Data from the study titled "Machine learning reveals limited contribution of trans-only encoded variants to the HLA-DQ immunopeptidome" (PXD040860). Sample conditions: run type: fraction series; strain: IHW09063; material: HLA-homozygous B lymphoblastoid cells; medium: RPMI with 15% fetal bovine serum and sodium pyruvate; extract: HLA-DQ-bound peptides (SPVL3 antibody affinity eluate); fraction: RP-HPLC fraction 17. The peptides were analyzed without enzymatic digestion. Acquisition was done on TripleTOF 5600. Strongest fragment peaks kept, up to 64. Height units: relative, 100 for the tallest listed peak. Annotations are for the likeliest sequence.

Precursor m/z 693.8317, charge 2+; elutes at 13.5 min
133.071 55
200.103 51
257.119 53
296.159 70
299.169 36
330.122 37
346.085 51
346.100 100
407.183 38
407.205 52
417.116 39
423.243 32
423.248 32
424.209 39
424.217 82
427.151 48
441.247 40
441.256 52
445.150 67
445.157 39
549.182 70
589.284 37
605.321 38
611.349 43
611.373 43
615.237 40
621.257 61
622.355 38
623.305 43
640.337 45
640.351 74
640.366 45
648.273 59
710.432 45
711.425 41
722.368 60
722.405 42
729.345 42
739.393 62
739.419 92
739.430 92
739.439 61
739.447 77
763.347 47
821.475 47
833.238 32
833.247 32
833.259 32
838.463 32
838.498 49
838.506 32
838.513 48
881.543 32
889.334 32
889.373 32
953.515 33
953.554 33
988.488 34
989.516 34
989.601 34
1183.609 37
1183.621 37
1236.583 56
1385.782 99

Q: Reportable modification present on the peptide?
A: Modifications to report: none.

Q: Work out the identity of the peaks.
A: b2 at 200.103, b3-NH3 at 296.159, int(QAV) at 299.169, int(DDD) at 346.085, y4-NH3 at 417.116, b4-H2O at 423.243, b4-NH3 at 424.217, b4 at 441.247, int(VDDD) at 445.157, y5 at 549.182, b6-H2O at 622.355, b6-NH3 at 623.305, b6 at 640.337, y6 at 648.273, a7 at 711.425, b7-NH3 at 722.368, b7 at 739.419, b8-NH3 at 821.475, b8 at 838.463, b9 at 953.515, b12-H2O at 1236.583

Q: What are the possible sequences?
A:
- QALQQAVVDDDAN (almost certain)

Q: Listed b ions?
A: b2, b4, b6, b7, b8 and b9.